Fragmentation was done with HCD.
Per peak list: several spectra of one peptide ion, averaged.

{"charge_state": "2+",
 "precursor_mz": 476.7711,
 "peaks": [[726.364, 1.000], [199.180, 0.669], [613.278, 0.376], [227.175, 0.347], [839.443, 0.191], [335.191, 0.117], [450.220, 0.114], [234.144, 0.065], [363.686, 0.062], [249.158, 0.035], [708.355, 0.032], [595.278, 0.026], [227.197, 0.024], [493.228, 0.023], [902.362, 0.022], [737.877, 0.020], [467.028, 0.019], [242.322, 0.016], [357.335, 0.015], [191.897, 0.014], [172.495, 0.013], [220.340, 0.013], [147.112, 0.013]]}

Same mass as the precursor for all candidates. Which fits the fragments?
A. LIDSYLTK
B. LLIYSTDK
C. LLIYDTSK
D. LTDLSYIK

Answer: C

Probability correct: 99%
Explained peaks: 147.112 = y1, 199.180 = a2, 227.175 = b2, 234.144 = y2, 335.191 = y3, 363.686 = y6++, 450.220 = y4, 493.228 = internal IYDT, 595.278 = y5-H2O, 613.278 = y5, 708.355 = y6-H2O, 726.364 = y6, 839.443 = y7